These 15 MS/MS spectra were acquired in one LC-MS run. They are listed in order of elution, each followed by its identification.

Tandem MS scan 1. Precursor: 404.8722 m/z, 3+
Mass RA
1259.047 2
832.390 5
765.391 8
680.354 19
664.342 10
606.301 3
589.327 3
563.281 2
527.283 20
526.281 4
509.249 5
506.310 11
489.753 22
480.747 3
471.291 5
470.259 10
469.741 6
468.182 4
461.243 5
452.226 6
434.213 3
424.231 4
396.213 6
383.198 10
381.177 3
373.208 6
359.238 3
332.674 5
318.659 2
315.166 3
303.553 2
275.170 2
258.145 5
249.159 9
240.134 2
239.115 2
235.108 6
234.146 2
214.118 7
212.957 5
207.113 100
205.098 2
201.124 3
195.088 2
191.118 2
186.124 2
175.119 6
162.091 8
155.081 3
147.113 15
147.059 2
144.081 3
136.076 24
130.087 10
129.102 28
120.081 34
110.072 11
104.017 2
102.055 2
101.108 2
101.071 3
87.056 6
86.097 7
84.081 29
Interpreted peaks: 207.113 (a2), 120.081 (immonium F), 84.081 (immonium K-NH3), 129.102 (y1-H2O), 489.753 (y10(2+)), 527.283 (y5), 147.113 (y1), 110.072 (immonium H), 664.342 (y6), 130.087 (y1-NH3), 383.198 (y7(2+)), 470.259 (y4), 765.391 (y7), 214.118 (int(GGV)), 235.108 (b2), 373.208 (y3), 332.674 (y6(2+)), 258.145 (y2-H2O), 461.243 (y9(2+)), 381.177 (int(GPPE)), 315.166 (int(GGVT)), 155.081 (int(GP)), 480.747 (y10-H2O(2+)), 201.124 (int(VT)), 205.098 (int(FG)), 239.115 (int(TH)), 101.108 (immonium K), 195.088 (int(HG)), 102.055 (immonium E)
Suggested sequence: SFGGVTHGPPEK
Reliability: high, 99%
Next best: none found

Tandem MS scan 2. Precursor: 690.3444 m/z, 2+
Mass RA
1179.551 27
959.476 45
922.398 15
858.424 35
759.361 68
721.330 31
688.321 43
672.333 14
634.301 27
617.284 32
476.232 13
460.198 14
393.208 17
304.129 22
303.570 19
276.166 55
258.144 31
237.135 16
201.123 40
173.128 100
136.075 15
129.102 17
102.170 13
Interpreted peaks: 173.128 (a2), 759.361 (y7), 276.166 (y2), 959.476 (y9), 688.321 (y6), 201.123 (b2), 858.424 (y8), 617.284 (y5), 258.144 (b3), 1179.551 (y11), 136.075 (immonium Y)
Suggested sequence: TVGYTVAAPEDTR
Reliability: high, 99%
Next best: none found

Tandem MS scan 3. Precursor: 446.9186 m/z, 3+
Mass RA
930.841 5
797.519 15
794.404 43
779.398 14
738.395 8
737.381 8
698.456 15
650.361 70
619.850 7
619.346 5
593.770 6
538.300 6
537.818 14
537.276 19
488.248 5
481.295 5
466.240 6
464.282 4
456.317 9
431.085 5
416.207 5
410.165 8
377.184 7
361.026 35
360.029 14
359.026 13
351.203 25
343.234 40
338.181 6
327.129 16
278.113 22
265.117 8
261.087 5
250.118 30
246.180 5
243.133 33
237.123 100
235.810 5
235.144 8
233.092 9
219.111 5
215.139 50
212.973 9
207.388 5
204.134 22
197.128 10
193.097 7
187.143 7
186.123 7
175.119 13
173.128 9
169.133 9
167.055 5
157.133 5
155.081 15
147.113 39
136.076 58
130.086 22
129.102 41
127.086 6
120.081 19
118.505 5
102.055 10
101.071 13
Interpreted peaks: 237.123 (a2), 136.076 (immonium Y), 129.102 (y1-H2O), 343.234 (y3), 147.113 (y1), 130.086 (y1-NH3), 698.456 (y6), 797.519 (y7), 537.818 (y9(2+)), 456.317 (y4), 265.117 (b2), 619.850 (y10(2+)+i), 377.184 (int(NYV)), 619.346 (y10(2+)), 246.180 (y2)
Suggested sequence: TYNYVNKLPVK
Reliability: high, 99%
Next best: none found
Likely also present: LELAQYR/2 at m/z 446.75, with 175.119 (y1), 243.133 (b2), 338.181 (y2), 466.240 (y3), 537.276 (y4), 650.361 (y5), 779.398 (y6)

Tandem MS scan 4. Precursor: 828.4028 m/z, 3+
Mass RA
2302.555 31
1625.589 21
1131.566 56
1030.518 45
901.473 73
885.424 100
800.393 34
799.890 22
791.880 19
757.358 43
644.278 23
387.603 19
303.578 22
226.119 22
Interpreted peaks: 885.424 (b9), 901.473 (y8), 1131.566 (y10), 1030.518 (y9), 757.358 (b8), 800.393 (y14(2+)+i), 644.278 (b7), 226.119 (int(QP)), 799.890 (y14(2+))
Suggested sequence: FSSHGGALQPQNQTEGEDQIIAR
Reliability: fairly high, 90%
Next best: none found

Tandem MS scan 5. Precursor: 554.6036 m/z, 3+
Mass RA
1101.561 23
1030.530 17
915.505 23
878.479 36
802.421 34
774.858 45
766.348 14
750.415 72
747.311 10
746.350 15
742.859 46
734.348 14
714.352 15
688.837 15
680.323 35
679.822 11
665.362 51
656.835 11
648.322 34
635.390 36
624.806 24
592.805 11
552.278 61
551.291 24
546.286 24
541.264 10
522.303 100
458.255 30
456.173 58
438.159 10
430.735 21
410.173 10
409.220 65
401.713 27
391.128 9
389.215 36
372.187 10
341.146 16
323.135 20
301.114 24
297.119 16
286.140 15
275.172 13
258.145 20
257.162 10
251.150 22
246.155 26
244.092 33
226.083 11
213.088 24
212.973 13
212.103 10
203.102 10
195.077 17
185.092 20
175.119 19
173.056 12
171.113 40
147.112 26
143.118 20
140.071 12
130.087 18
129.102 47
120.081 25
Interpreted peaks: 552.278 (y4), 665.362 (y5), 129.102 (y1-H2O), 742.859 (y13-CH4SO(2+)), 774.858 (y13(2+)), 171.113 (b2), 389.215 (y3), 680.323 (y11-NH3(2+)), 802.421 (y6), 244.092 (int(DQ)), 458.255 (y7(2+)), 401.713 (y6(2+)), 147.112 (y1), 301.114 (int(GDQ)), 551.291 (y9(2+)), 624.806 (y10(2+)), 1101.561 (y9), 915.505 (y7), 251.150 (int(LH)), 143.118 (a2), 258.145 (a3), 130.087 (y1-NH3), 1030.530 (y8), 688.837 (y11(2+)), 714.352 (y12-CH4SO(2+)), 746.350 (y12(2+)), 286.140 (b3), 766.348 (y13-NH3(2+)), 275.172 (y2), 173.056 (int(GD)), 592.805 (y10-CH4SO(2+)), 656.835 (y11-CH4SO(2+)), 679.822 (y11-H2O(2+)), 257.162 (y2-H2O), 372.187 (y3-NH3), 391.128 (int(DQM[+15.9949]))
Suggested sequence: LGDQM[+15.9949]ADLHLYNQK
Reliability: high, 99%
Next best: none found
Likely also present: ETQDILYAR/2 at m/z 554.79, with 175.119 (y1), 246.155 (y2), 409.220 (y3), 522.303 (y4), 635.390 (y5), 750.415 (y6), 878.479 (y7)

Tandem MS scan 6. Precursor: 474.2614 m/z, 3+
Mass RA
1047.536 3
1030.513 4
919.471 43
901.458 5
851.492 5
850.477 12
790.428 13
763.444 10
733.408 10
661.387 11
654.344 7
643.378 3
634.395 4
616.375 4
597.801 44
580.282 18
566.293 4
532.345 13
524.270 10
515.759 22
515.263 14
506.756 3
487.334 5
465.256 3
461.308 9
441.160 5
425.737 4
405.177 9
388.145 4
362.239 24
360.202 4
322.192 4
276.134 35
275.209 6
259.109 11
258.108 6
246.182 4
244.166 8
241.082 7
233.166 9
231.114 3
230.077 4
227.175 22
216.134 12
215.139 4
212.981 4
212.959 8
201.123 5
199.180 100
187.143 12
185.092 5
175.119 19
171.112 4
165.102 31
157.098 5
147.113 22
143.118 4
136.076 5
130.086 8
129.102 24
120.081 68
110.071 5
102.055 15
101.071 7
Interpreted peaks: 199.180 (a2), 120.081 (immonium F), 597.801 (y10(2+)), 919.471 (y8), 276.134 (int(FQ)), 129.102 (y1-H2O), 362.239 (y3), 147.113 (y1), 227.175 (b2), 515.759 (y9-NH3(2+)), 102.055 (immonium E), 515.263 (y9-H2O(2+)), 532.345 (y5), 790.428 (y7), 216.134 (int(SK)), 661.387 (y6), 524.270 (y9(2+)), 405.177 (int(FQE)), 461.308 (y4), 130.086 (y1-NH3), 654.344 (y11(2+)), 101.071 (immonium Q), 258.108 (int(QE)), 275.209 (y2), 901.458 (y8-H2O), 1030.513 (y9-NH3), 143.118 (int(AV-CO)), 322.192 (y6-H2O(2+)), 171.112 (int(AV)), 1047.536 (y9), 643.378 (y6-H2O)
Suggested sequence: LIFQEEEAVSKK
Reliability: high, 99%
Next best: none found

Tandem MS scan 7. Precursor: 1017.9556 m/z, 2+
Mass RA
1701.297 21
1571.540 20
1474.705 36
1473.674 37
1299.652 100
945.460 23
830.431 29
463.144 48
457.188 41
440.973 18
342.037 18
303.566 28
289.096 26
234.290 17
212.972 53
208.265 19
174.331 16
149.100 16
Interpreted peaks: 1299.652 (y12), 463.144 (b3), 1473.674 (y13), 830.431 (y7), 289.096 (b2), 945.460 (y8)
Suggested sequence: C[+71.0371]NC[+71.0371]VC[+71.0371]PGTVDTPSLQER
Reliability: fairly high, 90%
Next best: none found

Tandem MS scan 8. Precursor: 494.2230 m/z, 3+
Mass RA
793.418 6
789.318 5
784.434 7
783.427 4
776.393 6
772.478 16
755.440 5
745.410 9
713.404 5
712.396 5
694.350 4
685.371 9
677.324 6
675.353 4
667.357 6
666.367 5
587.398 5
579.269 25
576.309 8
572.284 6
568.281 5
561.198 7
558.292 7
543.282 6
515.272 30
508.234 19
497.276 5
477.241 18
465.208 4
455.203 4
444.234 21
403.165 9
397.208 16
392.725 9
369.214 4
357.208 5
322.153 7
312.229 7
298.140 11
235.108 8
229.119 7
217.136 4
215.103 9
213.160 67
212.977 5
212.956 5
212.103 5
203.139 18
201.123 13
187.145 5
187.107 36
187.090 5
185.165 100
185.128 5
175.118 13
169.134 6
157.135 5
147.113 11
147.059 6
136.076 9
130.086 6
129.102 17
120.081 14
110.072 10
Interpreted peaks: 515.272 (y4-CH4SO), 579.269 (y4), 444.234 (y3-CH4SO), 508.234 (y3), 201.123 (a2), 175.118 (y1), 403.165 (b3), 229.119 (b2), 322.153 (y2), 789.318 (b7)
Suggested sequence: VEC[+71.0371]VGDDIAWM[+15.9949]R
Reliability: fairly high, 90%
Next best: none found

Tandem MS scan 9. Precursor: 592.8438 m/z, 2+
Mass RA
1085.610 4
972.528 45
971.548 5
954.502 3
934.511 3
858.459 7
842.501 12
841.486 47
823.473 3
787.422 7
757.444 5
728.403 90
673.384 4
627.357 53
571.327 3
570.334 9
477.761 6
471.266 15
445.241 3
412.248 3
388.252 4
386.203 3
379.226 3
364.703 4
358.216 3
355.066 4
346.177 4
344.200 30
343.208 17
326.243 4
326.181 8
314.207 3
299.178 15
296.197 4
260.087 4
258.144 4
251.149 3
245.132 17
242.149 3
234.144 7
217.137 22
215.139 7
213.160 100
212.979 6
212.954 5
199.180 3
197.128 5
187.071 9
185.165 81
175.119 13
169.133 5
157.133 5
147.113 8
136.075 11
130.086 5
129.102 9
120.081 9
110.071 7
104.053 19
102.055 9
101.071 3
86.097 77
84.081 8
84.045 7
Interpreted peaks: 213.160 (b2), 728.403 (y7), 185.165 (a2), 86.097 (immonium L/I), 627.357 (y6), 841.486 (y8), 972.528 (y9), 344.200 (b3), 217.137 (int(LM-CO)), 104.053 (immonium M), 343.208 (y3), 245.132 (int(LM)), 471.266 (y4), 175.119 (y1), 570.334 (y5), 326.181 (y3-NH3), 84.045 (immonium Q-NH3), 215.139 (int(LT)), 477.761 (y9-H2O(2+)), 197.128 (int(LT-H2O)), 1085.610 (y10), 346.177 (int(MLT)), 364.703 (y7(2+)), 258.144 (int(TGV)), 823.473 (y8-H2O), 358.216 (int(LML)), 101.071 (immonium Q), 386.203 (int(TGVQ))
Suggested sequence: VLMLTGVQPAR
Reliability: high, 99%
Next best: none found

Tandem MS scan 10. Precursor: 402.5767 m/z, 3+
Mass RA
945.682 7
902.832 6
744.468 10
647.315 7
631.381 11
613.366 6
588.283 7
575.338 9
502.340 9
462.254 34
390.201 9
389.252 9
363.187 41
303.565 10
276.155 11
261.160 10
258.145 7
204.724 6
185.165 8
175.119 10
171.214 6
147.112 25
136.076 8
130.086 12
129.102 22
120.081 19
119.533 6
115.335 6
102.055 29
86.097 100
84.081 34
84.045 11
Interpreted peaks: 86.097 (immonium L/I), 363.187 (y3), 462.254 (y4), 84.081 (immonium K-NH3), 102.055 (immonium E), 147.112 (y1), 129.102 (y1-H2O), 120.081 (immonium F), 130.086 (y1-NH3), 84.045 (immonium E-H2O), 631.381 (b5), 276.155 (y2), 261.160 (int(LF)), 744.468 (b6), 389.252 (b3), 575.338 (y5), 502.340 (b4), 390.201 (int(FLE)), 258.145 (y2-H2O), 613.366 (b5-H2O)
Suggested sequence: KLFLEIVSEK
Reliability: high, 99%
Next best: none found

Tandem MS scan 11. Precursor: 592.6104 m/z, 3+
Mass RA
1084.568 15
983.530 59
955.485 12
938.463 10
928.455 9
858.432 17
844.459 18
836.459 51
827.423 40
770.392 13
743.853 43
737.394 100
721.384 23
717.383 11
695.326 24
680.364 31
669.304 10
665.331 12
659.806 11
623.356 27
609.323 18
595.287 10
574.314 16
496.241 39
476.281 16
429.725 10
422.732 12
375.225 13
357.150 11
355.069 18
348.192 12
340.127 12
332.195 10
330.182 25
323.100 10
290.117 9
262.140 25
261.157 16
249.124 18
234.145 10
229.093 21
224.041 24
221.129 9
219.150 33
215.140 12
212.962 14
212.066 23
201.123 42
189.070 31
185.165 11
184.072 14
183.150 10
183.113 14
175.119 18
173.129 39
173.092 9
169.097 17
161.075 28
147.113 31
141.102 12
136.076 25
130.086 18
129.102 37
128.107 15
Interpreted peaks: 743.853 (y13(2+)), 201.123 (y2-NH3), 496.241 (y13(3+)), 129.102 (y1-H2O), 147.113 (y1), 189.070 (b2), 161.075 (a2), 695.326 (y12(2+)), 721.384 (y6), 130.086 (y1-NH3), 858.432 (y7), 574.314 (y5), 659.806 (y11(2+)), 429.725 (y7(2+)), 332.195 (y3), 595.287 (y10(2+)), 290.117 (b3)
Suggested sequence: GMTPAEAEMHFLENAK
Reliability: high, 99%
Next best: none found
Likely also present: VTFVNFTVTR/2 at m/z 592.33, with 175.119 (y1), 348.192 (b3), 476.281 (y4), 737.394 (y6), 836.459 (y7), 983.530 (y8)

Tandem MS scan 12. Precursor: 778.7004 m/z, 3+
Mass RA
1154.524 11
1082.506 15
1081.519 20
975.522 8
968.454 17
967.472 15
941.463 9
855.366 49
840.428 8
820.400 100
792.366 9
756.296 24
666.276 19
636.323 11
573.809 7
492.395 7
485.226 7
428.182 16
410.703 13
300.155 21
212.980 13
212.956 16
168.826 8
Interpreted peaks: 820.400 (y7), 855.366 (b8), 756.296 (b7), 300.155 (int(LAD)), 1081.519 (y9), 968.454 (b9), 428.182 (b8(2+)), 967.472 (y8), 410.703 (y7(2+)), 1154.524 (b11), 636.323 (y5)
Suggested sequence: M[+15.9949]GHGDEIVLADVNFPSSSIC[+71.0371]R
Reliability: fairly high, 90%
Next best: none found

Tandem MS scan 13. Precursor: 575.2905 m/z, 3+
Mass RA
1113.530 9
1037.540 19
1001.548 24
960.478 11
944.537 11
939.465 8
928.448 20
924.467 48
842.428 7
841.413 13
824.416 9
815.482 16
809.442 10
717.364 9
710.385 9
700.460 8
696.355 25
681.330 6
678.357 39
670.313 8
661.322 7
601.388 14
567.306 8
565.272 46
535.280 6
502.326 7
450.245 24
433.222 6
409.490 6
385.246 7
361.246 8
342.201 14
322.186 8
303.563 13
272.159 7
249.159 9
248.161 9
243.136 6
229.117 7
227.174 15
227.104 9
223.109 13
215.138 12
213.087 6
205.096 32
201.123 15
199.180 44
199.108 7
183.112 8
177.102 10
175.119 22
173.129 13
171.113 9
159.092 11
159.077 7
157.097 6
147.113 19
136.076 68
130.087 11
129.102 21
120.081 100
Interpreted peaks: 120.081 (immonium F), 136.076 (immonium Y), 565.272 (y4), 678.357 (y5), 450.245 (y3), 175.119 (y1), 928.448 (y7), 841.413 (y6), 171.113 (b2), 1113.530 (y9), 670.313 (y11(2+)), 322.186 (y2), 385.246 (b4), 272.159 (int(GIT)), 661.322 (y5-NH3), 433.222 (y3-NH3)
Suggested sequence: LGITPEGQSYLDQFR
Reliability: high, 99%
Next best: none found
Likely also present: FGEDVVEIIK/2 at m/z 574.81, with 147.113 (y1), 205.096 (b2), 502.326 (y4), 601.388 (y5), 700.460 (y6), 815.482 (y7), 1001.548 (y9)

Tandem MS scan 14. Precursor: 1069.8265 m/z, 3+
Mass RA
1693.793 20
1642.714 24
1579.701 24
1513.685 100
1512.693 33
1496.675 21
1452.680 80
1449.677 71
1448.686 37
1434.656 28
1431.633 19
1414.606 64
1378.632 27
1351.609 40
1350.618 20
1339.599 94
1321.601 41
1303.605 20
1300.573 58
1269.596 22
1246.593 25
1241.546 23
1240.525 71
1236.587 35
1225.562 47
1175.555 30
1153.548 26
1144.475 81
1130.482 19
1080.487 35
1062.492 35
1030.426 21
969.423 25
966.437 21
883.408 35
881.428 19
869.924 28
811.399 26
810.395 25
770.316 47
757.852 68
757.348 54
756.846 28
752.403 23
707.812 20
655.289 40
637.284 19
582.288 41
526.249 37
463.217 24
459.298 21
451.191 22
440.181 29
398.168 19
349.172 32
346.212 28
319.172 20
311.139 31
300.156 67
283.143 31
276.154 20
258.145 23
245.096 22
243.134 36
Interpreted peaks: 1513.685 (y13), 1339.599 (b14), 1144.475 (y9), 1452.680 (b15), 1449.677 (y13-CH4SO), 1240.525 (b13), 757.852 (y13(2+)+i), 300.156 (int(ADL)), 1414.606 (y12), 1300.573 (y11), 757.348 (y13(2+)), 770.316 (y6), 1225.562 (y10-H2O), 1321.601 (b14-H2O), 582.288 (b7), 655.289 (y5), 526.249 (y4), 243.134 (int(LE)), 883.408 (y7), 1080.487 (y9-CH4SO), 283.143 (b4), 1434.656 (b15-H2O), 1642.714 (y14), 752.403 (b9), 258.145 (y2-H2O), 1496.675 (y13-NH3), 966.437 (y8-CH4SO), 1030.426 (y8), 276.154 (y2), 1350.618 (y12-CH4SO), 707.812 (y12(2+)), 637.284 (y5-H2O), 398.168 (b5), 881.428 (b10)
Suggested sequence: GGPADLAGLEDEDVIIEVNGVNM[+15.9949]LDESYEK
Reliability: fairly high, 90%
Next best: none found

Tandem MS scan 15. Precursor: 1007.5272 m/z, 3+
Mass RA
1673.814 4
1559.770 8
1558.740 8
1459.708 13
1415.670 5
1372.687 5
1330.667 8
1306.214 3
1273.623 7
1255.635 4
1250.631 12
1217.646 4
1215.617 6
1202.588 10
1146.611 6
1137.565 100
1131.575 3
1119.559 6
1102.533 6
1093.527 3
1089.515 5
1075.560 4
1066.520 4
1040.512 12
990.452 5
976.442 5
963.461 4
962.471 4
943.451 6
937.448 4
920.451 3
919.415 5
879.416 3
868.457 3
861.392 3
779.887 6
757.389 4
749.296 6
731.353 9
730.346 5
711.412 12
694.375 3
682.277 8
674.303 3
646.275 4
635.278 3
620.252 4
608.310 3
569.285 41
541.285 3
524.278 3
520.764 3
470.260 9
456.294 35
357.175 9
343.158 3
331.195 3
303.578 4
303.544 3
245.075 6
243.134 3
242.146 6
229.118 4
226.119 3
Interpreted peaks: 1137.565 (y10), 569.285 (y10(2+)), 456.294 (y4), 1459.708 (b13), 1040.512 (y9), 1250.631 (y11), 711.412 (b7), 357.175 (b3), 470.260 (b4), 1558.740 (b14), 1330.667 (b12), 682.277 (int(PPGEWD)), 245.075 (int(DE)), 1102.533 (b10), 1119.559 (y10-H2O), 943.451 (y8), 242.146 (int(IAG)), 1215.617 (b11), 937.448 (b9-H2O), 757.389 (y6), 229.118 (int(DL)), 524.278 (b5-NH3), 694.375 (b7-NH3), 520.764 (y9(2+))
Suggested sequence: QDLIAGIDEFLDEVIVLPPGEWDPAIR
Reliability: high, 99%
Next best: none found

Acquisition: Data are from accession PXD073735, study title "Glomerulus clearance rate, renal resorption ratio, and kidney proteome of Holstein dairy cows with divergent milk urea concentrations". The sample was obtained from Bos taurus. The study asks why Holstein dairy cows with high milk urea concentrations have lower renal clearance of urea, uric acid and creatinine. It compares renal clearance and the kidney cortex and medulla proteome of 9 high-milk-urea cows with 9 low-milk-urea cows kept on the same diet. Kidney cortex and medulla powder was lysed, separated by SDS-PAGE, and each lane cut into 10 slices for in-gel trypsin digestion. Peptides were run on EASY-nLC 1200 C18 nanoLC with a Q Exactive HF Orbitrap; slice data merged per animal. Experimental condition: strain: German Holstein; material: kidney cortex and medulla; medium: total mixed ration, 15% crude protein. Proteins were digested with trypsin. Measurements were performed with Q Exactive HF as the instrument.